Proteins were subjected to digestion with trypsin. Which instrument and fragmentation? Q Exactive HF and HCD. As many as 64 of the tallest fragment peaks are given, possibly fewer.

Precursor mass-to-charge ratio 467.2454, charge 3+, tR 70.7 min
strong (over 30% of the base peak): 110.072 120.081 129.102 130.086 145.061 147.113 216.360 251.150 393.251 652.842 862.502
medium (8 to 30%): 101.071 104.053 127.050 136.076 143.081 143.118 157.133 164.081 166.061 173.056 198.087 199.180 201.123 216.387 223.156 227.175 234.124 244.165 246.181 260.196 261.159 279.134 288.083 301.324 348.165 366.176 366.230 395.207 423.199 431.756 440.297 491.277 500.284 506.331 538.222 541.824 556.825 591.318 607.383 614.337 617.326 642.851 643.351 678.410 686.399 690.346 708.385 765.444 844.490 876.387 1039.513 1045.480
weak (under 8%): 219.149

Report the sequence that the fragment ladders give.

Precursor m/z = 467.2454, charge = 3+, neutral mass = 1398.714 Da.

With water plus a proton (19.018) as the starting point, the y ladder from the C-terminus reads:
y1 147.113: +128.095 = K
y2 246.181: +99.068 = V
y3 393.251: +147.070 = F
y4 506.331: +113.080 = L/I
y5 607.383: +101.052 = T
y6 678.410: +71.027 = A
y7 765.444: +87.034 = S
y8 862.502: +97.058 = P
Gap between the last y ion and the whole peptide (MH+): 537.22 = a gap of unknown composition

b series, N-terminal end first, starting from the mass of a proton (1.007):
b2 173.056: +172.049 = a gap, perhaps D + G
b3 288.083: +115.027 = D
b5 538.222: +250.139 = a gap, perhaps H + L/I

Result: <gap 172.049>D<gap 250.139>PSATLFVK, incomplete where a mass is shown. L = Leu or Ile.

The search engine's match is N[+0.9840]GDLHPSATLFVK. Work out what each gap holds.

172.049 = N[+0.9840]G (calculated 172.048)
250.139 = LH (calculated 250.143)
The peptide's calculated mass is 1398.714 Da.

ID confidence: very high
Fragment annotation:
  110.072 Imm-H
  120.081 Imm-F
  862.502 y(8)
  147.113 y(1)
  129.102 y(1)-H2O
  130.086 y(1)-NH3
  251.150 internal LH
  145.061 a(2)
  393.251 y(3)
  173.056 b(2)
  246.181 y(2)
  643.351 y(12)²⁺ M+1
  366.176 internal DLH
  423.199 internal GDLH
  431.756 y(8)²⁺
  642.851 y(12)²⁺
  500.284 y(9)²⁺
  288.083 b(3)
  765.444 y(7)
  538.222 b(5)
  678.410 y(6)
  617.326 internal PSATLF
  506.331 y(4)
  261.159 internal LF
  556.825 y(10)²⁺
  491.277 y(9)-H2O²⁺
  844.490 y(8)-H2O
  607.383 y(5)
  223.156 internal LH-CO
  614.337 y(11)²⁺
  876.387 b(9)-H2O